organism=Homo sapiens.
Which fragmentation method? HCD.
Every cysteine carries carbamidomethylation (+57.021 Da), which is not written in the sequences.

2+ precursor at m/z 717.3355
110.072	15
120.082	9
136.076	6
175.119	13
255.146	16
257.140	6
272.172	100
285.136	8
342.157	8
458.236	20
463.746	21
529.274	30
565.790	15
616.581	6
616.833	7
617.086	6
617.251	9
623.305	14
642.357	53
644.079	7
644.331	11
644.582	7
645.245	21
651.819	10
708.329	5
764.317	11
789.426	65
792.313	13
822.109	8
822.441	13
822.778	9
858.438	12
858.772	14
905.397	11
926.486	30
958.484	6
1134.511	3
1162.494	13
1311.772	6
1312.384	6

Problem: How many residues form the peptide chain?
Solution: Peptide length = 13 residues.

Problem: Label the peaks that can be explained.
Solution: 175.12 is y1 | 272.17 is y2 | 458.24 is y4 | 529.27 is y5 | 642.36 is y6 | 789.43 is y7 | 926.49 is y8 | 463.75 is y8++ | 565.79 is y10++ | 623.31 is y11++ | 651.82 is y12++ | 645.25 is b6 | 792.31 is b7 | 905.40 is b8 | 1162.49 is b11 | 255.15 is y2-NH3 | 617.25 is a6 | 764.32 is a7 | 1134.51 is a11 | 708.33 is precursor-H2O++ | 257.14 is internal FH-CO | 285.14 is internal FH | 342.16 is internal GFH | 110.07 is Imm-H | 120.08 is Imm-F

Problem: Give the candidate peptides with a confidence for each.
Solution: {"MGN[+0.9840]GFHFLAGEPR": 0.99}

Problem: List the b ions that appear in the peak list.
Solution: b6, b7, b8 and b11.